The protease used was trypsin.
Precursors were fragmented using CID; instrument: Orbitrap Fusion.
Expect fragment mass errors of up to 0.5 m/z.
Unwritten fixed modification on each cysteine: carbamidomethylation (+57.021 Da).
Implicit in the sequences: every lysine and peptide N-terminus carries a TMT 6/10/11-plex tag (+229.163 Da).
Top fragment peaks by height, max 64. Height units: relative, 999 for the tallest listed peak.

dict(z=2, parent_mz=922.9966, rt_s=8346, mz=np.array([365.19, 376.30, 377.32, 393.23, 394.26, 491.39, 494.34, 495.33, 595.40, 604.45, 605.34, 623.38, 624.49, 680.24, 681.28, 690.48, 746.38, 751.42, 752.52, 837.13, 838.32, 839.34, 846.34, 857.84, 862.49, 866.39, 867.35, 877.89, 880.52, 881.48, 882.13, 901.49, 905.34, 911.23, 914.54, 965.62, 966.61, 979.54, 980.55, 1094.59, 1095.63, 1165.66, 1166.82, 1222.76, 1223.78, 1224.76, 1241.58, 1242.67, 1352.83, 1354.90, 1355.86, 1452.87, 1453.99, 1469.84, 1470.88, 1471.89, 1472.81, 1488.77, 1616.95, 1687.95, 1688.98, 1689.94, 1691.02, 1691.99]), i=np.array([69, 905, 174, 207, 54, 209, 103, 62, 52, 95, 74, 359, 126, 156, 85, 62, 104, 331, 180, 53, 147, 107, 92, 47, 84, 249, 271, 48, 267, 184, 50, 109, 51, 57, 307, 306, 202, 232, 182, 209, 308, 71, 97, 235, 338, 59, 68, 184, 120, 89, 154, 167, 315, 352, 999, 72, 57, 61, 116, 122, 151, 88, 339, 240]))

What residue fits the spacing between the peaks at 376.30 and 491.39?
Delta = 115.09; match: aspartate (D) (residue mass 115.03).

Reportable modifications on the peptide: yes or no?
The answer is no.

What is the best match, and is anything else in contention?
YTEGWVEFLDK
Assignment confidence: very strong
Could also be: none found

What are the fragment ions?
y1 376.30, y2 491.39, y3 604.45, y4 751.42, y5 880.52, y6 979.54, y7 1165.66, y8 1222.76, y10 1452.87, b1 393.23, b2 494.34, b3 623.38, b4 680.24, b5 866.39, b6 965.62, b7 1094.59, b8 1241.58, b9 1354.90, b10 1469.84, y5-H2O 862.49, a1 365.19, a3 595.40, y1 M+1 377.32, b1 M+1 394.26, b3 M+1 624.49, b4 M+1 681.28, y4 M+1 752.52, y5 M+1 881.48, b6 M+1 966.61, y6 M+1 980.55